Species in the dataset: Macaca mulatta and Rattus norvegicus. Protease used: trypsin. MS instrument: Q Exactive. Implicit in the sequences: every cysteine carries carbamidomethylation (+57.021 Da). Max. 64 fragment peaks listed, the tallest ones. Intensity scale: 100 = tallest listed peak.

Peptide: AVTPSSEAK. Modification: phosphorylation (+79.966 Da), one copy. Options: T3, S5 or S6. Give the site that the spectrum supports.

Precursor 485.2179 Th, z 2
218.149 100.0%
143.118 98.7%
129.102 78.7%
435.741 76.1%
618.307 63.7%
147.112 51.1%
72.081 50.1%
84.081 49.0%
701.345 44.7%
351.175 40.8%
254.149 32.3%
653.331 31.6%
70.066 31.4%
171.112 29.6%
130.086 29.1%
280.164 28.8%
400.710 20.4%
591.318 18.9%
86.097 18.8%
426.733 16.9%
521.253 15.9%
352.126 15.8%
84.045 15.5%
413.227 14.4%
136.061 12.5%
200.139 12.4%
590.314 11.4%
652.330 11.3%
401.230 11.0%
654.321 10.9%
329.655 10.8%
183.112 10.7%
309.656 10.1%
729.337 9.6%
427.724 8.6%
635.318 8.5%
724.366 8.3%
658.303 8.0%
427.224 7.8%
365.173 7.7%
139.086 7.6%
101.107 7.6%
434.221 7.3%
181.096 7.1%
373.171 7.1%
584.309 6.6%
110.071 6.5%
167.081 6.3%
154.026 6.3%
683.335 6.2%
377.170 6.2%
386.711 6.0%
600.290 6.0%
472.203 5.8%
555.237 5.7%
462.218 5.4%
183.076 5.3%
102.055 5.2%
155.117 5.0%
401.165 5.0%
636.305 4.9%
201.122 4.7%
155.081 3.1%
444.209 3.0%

The location is T3: AVT[+79.9663]PSSEAK. When tested against b3 at 352.126, y5 at 521.253 and y6 at 618.307, the placement at T3 holds and the placement at S5 does not. It is T3, and not S6, that fits b3 at 352.126, y5 at 521.253 and y6 at 618.307.

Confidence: 0.99
Assignments:
m/z 70.066: imm. P
m/z 72.081: imm. V
m/z 84.045: imm. E-H2O
m/z 84.081: imm. K-NH3
m/z 101.107: imm. K
m/z 102.055: imm. E
m/z 129.102: y1-H2O
m/z 130.086: y1-NH3
m/z 143.118: a2
m/z 147.112: y1
m/z 171.112: b2
m/z 200.139: y2-H2O
m/z 201.122: y2-NH3
m/z 218.149: y2
m/z 254.149: b3-H3PO4
m/z 309.656: y6++
m/z 351.175: y7-H3PO4++
m/z 352.126: b3
m/z 400.710: y8-H3PO4++
m/z 401.165: int PSSE
m/z 434.221: y4
m/z 472.203: int PSSEA
m/z 521.253: y5
m/z 600.290: y6-H2O
m/z 618.307: y6
m/z 701.345: y7-H3PO4